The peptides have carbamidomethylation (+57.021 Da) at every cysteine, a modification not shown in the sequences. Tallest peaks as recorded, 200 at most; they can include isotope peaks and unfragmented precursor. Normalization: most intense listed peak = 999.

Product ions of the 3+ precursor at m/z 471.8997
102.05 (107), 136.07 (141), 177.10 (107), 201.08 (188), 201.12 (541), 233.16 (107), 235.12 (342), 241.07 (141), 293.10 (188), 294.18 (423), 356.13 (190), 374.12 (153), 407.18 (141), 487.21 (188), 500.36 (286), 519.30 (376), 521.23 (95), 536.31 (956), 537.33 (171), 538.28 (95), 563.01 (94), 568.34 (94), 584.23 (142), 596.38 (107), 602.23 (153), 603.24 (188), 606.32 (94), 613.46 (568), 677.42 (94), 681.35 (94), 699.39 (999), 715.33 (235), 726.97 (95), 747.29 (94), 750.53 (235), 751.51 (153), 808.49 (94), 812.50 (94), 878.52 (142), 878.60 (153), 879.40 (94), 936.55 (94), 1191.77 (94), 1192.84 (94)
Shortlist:
  DLEEDLYELFK, probability 0.99
Formula: C65H96N12O23; Mass error: +4.3 ppm; Explained intensity: 52%; Organism: Homo sapiens; Neutral mass: 1412.677 Da
Ion assignments:
ion	m/z
y2	294.18
y3	407.18
y4	536.31
y5	699.39
y6	812.50
b4	487.21
b5	602.23
b6	715.33
b7	878.52
y4-NH3	519.30
y5-H2O	681.35
a2	201.12
b5-H2O or y9-H2O^2+	584.23
immonium Y	136.07
y4 isotope	537.33

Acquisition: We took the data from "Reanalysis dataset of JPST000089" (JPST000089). This sample is of Homo sapiens origin. Experimental condition: strain: TIG-120; material: dermal fibroblast cells. For digestion, trypsin was used. The data come from TripleTOF 5600. Fragment masses are of low resolution, good to about 0.5 m/z.